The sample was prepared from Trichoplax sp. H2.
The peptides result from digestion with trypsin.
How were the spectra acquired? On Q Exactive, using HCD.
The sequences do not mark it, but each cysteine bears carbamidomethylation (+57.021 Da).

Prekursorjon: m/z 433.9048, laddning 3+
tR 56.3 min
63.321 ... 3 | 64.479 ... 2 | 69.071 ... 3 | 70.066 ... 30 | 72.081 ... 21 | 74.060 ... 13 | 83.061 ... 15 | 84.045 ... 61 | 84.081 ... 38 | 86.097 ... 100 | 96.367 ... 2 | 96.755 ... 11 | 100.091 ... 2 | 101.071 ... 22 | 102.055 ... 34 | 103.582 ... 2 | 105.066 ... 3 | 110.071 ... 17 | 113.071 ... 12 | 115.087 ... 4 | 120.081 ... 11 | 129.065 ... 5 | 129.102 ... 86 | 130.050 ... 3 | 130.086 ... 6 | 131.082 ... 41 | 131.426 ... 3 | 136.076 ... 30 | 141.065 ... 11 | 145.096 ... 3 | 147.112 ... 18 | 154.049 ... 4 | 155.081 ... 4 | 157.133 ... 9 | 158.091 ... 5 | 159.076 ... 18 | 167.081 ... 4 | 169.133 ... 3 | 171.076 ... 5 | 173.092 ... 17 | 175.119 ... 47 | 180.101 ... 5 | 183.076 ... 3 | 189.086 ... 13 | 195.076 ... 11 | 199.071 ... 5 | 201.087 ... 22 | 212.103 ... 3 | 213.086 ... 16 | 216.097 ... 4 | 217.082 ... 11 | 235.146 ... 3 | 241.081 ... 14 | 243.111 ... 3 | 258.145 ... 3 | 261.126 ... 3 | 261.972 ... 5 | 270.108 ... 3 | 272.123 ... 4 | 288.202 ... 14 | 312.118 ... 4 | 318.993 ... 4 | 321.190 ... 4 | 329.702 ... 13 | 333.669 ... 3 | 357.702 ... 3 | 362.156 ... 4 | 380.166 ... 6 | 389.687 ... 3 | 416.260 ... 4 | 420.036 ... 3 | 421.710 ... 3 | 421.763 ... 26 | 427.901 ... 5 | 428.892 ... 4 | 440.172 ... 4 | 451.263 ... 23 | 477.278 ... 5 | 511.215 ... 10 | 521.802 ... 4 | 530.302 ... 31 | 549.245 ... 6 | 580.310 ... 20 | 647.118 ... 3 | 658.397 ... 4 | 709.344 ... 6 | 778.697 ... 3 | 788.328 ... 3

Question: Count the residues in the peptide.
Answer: The peptide has 11 residues.

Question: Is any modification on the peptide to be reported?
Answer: No, there is none to report.

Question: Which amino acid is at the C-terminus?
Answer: R (arginine).

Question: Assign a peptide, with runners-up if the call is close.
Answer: QEAEALKNQIR [high, 99%]

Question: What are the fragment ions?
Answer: Imm-E-H2O 84.045, Imm-K-NH3 84.081, Imm-L/I 86.097, a1 101.071, Imm-E 102.055, y1-NH3 158.091, y1 175.119, b2-NH3 241.081, internal-AEA 272.123, y2 288.202, b3-NH3 312.118, y5-NH3 2+ 321.190, y5 2+ 329.702, y3 416.260, y7 2+ 421.763, precursor-H2O 3+ 427.901, b4-H2O 440.172, y8-H2O 2+ 477.278, b5-H2O 511.215, y9 2+ 521.802, y4 530.302, y5 658.397

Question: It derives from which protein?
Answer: G protein beta 1 subunit (TRIADDRAFT_64010, B3RZG6, Trichoplax adhaerens), residues 9 to 19.